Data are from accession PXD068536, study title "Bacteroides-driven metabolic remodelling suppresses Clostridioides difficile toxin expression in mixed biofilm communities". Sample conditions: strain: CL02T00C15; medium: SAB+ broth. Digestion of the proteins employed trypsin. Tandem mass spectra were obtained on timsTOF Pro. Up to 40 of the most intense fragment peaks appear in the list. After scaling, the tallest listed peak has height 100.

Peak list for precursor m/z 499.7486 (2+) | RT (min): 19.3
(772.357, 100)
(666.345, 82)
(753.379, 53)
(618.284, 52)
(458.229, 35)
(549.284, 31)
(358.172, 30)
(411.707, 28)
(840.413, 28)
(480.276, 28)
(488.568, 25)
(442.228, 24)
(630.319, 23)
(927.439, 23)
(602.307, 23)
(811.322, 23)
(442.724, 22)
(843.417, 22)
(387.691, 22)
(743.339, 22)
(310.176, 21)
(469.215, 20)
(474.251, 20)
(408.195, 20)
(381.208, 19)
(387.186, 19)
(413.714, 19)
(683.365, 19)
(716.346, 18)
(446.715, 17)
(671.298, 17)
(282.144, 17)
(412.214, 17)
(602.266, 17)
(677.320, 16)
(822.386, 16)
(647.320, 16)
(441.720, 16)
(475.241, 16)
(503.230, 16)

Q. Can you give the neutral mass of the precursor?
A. From (m/z − 1.00728) × 2 we get 997.483 Da.

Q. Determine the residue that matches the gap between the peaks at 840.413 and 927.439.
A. Observed 87.026, residue mass 87.032, matched to serine (S).

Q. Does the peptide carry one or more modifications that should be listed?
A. No.

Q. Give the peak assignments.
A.
- y2, 310.176
- y3, 381.208
- y4, 480.276
- y6, 666.345
- y7, 753.379
- y8, 840.413
- y9, 927.439
- b7, 618.284
- y8-18, 822.386
- y8-18^2, 411.707
- b8-18, 671.298

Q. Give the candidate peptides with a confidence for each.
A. ASSSGEVAYK
Est. probability: 90%

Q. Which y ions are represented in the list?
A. y2, y3, y4, y6, y7, y8 and y9.